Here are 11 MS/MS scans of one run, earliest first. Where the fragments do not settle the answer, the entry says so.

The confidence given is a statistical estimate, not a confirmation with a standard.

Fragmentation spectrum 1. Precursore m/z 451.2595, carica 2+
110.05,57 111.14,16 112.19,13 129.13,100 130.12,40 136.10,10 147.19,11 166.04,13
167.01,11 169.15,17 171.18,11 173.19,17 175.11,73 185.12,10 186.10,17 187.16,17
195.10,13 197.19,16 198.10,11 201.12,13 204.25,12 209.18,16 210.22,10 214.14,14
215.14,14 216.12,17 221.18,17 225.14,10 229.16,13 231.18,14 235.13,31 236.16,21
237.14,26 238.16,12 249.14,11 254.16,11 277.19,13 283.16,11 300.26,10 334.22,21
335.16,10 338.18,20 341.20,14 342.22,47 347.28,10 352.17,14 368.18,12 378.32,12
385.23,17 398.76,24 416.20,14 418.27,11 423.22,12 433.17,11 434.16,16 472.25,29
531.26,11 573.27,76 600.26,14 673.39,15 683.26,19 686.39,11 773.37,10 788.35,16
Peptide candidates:
  AGSLTSPLR: 0.99
Precursor error: +1.7 ppm
What each peak is:
175.11,y1 +R
385.23,y3 +PL
472.25,y4 +S
573.27,y5 +T
686.39,y6 +L
773.37,y7 +S
129.13,b2 +AG
216.12,b3 +S
368.18,y3-NH3

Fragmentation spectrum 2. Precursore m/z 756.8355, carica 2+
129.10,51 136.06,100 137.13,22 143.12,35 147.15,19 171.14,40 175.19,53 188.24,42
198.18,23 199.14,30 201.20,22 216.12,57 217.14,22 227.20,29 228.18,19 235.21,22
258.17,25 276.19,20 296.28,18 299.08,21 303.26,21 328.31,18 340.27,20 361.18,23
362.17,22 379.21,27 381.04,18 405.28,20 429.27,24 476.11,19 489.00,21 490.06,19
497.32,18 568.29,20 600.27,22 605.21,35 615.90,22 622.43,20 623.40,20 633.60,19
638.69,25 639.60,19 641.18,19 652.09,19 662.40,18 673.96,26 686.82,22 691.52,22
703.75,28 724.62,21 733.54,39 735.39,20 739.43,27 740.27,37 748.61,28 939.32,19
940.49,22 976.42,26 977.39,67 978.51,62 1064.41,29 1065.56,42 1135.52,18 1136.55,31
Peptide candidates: no reliable match

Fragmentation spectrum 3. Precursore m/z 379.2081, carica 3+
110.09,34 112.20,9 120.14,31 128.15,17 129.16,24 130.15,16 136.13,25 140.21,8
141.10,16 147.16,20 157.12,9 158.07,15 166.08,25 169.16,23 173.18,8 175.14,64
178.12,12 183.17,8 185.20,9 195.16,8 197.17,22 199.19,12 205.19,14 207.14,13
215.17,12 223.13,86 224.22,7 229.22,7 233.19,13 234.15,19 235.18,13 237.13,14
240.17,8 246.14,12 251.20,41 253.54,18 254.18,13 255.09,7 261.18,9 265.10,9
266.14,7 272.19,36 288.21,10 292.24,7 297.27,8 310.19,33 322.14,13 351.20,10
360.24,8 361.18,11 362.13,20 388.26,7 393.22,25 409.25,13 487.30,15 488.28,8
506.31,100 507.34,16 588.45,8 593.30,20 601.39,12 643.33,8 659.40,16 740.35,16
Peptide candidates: not identified

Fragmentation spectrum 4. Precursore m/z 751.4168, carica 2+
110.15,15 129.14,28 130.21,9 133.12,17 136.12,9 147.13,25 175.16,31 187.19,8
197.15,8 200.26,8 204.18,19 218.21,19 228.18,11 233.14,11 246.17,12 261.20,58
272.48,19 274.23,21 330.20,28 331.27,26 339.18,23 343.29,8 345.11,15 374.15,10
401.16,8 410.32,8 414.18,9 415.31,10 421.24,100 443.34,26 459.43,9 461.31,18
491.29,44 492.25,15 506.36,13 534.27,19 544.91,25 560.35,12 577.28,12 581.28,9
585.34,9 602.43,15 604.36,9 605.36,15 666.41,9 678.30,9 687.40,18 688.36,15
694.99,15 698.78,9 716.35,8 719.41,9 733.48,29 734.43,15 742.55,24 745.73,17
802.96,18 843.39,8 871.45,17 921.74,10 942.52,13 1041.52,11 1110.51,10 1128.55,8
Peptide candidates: none found

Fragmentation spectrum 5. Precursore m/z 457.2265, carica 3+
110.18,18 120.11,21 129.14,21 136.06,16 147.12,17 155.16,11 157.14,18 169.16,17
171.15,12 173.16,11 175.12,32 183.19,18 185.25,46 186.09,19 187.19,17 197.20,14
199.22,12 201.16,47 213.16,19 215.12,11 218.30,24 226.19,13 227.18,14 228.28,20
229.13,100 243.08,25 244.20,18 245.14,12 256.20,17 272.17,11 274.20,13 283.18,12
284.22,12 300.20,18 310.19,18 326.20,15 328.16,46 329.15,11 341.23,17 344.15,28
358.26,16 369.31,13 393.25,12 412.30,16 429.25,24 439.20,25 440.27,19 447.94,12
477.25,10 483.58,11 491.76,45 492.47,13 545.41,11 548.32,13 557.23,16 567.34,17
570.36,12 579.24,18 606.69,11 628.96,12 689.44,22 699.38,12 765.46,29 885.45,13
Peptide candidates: not identified

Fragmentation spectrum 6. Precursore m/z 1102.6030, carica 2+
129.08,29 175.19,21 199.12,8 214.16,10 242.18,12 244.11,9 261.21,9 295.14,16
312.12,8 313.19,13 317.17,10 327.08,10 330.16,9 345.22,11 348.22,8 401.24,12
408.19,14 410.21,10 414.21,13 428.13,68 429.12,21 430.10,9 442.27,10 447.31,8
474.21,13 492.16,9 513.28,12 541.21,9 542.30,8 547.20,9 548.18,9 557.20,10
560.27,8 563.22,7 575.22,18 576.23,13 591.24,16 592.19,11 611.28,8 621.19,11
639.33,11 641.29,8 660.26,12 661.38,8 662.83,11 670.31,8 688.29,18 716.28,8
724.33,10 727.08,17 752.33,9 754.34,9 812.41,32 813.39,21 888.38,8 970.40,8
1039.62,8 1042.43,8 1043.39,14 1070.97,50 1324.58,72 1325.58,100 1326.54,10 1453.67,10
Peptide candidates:
  GSSLM[Oxidation]FLKPGMQVPVSQLIR: 0.90
Precursor error: +2.6 ppm
What each peak is:
175.19,y1 +R
401.24,y3 +LI
812.41,y7
1039.62,y9 +QV
1324.58,y12 +PGM
662.83,y12²⁺
727.08,y13²⁺ +K
345.22,b4
492.16,b5 +M[Oxidation]
639.33,b6 +F
752.33,b7 +L
214.16,b3-H2O
327.08,b4-H2O
474.21,b5-H2O
621.19,b6-H2O
317.17,a4
611.28,a6
724.33,a7
813.39,y7 isotope

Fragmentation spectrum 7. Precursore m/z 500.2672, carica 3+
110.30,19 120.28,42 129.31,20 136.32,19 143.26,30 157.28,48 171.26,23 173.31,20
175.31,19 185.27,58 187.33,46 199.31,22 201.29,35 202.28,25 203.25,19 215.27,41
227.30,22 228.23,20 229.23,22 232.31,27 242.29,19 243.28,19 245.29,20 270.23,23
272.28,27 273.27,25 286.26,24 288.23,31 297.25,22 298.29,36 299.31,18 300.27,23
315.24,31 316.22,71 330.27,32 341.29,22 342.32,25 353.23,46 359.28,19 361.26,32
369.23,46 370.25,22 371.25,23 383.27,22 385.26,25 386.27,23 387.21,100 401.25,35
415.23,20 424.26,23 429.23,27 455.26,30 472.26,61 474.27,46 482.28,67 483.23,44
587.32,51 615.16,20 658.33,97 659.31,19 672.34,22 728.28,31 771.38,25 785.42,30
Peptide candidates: no confident match

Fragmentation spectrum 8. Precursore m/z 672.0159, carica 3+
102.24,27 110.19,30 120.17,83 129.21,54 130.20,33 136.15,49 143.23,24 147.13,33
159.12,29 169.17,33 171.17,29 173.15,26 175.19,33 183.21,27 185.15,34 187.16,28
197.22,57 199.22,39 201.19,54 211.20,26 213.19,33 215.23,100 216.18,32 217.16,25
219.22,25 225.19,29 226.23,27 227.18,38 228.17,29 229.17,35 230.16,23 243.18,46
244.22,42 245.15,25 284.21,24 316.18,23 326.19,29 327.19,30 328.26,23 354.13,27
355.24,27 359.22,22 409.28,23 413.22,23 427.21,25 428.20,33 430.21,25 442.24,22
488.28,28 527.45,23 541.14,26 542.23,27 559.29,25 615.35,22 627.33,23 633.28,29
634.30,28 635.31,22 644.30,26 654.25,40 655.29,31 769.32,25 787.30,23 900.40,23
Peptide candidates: not identified

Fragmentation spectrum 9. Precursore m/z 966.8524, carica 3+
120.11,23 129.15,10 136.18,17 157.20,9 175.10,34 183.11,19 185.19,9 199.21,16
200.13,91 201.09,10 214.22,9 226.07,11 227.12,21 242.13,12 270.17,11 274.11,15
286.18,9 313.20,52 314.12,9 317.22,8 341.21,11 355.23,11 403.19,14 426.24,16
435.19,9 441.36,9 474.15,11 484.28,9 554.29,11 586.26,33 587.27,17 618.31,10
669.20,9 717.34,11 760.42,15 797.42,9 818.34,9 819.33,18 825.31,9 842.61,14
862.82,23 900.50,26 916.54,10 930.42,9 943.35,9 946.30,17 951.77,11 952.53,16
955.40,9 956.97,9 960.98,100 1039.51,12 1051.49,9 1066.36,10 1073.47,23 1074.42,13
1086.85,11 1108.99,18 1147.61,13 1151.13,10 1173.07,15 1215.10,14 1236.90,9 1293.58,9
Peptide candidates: no reliable match

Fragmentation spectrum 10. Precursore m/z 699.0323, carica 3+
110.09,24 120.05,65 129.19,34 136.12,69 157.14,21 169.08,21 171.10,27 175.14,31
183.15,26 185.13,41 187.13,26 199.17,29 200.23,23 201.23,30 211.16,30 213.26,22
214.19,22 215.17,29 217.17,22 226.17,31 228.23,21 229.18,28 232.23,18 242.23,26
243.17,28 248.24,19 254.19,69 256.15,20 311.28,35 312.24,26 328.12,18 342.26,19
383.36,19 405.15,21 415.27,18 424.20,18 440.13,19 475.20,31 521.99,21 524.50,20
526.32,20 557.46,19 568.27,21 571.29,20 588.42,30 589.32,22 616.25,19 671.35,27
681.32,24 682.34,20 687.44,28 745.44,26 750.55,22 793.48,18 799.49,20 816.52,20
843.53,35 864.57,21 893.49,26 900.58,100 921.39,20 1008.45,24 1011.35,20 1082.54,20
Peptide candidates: unknown

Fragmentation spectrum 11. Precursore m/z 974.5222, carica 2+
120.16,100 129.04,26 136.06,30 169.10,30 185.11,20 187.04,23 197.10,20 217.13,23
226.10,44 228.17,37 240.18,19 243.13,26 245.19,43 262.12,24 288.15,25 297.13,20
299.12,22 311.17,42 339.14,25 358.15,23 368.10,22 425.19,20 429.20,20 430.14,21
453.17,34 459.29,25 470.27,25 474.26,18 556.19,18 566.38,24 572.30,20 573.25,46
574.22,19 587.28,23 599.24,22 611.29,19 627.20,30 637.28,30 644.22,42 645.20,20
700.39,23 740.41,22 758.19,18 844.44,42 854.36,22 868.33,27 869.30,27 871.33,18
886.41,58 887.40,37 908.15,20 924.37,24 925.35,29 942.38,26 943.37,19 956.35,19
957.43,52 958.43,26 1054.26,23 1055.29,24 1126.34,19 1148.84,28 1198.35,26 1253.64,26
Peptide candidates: unknown

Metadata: Sample: Salmonella phage SPN3US. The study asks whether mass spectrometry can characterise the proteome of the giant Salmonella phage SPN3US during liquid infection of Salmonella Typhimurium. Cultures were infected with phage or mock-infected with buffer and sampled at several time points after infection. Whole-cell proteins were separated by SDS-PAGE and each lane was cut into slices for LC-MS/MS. Experimental condition: material: cells; medium: M9CA medium with glucose. Protease used: trypsin. Run on Orbitrap Fusion Lumos. Fragment masses are of low resolution, good to about 0.5 m/z.